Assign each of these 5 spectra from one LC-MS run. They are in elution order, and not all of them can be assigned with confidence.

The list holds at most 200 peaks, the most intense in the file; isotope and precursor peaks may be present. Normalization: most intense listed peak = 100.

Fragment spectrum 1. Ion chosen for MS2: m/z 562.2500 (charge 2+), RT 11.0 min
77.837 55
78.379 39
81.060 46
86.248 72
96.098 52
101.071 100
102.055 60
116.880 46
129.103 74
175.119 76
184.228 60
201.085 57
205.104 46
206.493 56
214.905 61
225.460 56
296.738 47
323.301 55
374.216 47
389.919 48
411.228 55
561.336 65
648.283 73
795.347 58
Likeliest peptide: AEQFNC[+57.0215]AQR
Confidence in the match: good
Calculated mass: 1122.4876 Da | Precursor error: -2.0 ppm | Protein's organism: Aspergillus brasiliensis | Measured neutral mass: 1122.485 Da
Explained peaks: 101.07: immonium Q, 102.06: immonium E, 175.12: y1+, 201.09: b2+, 374.22: y3+, 648.28: y5+, 795.35: y6+

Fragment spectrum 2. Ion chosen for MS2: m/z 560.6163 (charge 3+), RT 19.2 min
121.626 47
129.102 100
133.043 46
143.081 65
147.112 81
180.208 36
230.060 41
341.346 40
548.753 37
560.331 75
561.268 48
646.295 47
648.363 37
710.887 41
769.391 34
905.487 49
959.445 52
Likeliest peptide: AAGASLLHSSDHSDLAK
Confidence in the match: good
Calculated mass: 1678.8275 Da | Precursor error: -0.2 ppm | Protein's organism: Aspergillus brasiliensis | Measured neutral mass: 1678.827 Da
Explained peaks: 129.10: y1-H2O+, 143.08: b2+, 147.11: y1+, 548.75: y10++, 769.39: y15++, 959.45: y9+

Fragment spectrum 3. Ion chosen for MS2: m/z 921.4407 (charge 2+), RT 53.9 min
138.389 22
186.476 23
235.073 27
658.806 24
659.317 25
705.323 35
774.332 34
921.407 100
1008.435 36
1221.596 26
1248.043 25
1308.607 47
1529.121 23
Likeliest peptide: SVSM[+15.9949]LSNTTSISEAWGR
Confidence in the match: tentative
Measured neutral mass: 1840.867 Da
Explained peaks: 705.32: y6+, 1221.60: y11+, 1308.61: y12+

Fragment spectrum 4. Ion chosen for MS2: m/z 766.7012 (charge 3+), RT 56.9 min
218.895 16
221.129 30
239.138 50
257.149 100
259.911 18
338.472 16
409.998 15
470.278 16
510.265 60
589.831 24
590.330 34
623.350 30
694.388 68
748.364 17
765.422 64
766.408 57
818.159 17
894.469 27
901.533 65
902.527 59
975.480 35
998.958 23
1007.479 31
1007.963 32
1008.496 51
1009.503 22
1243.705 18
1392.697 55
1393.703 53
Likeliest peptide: none found
Measured neutral mass: 2297.082 Da

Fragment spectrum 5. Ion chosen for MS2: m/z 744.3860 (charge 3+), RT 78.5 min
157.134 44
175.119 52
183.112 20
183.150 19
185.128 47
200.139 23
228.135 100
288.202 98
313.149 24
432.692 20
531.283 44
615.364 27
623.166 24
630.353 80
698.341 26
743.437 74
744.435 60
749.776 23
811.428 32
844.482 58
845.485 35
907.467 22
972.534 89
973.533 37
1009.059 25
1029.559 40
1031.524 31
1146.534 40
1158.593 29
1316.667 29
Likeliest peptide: unknown
Measured neutral mass: 2230.136 Da

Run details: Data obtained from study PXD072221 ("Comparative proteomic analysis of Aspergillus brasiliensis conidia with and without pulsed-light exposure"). The sample under study is from Aspergillus brasiliensis CBS 101740. Protease: trypsin. Run on Q Exactive HF.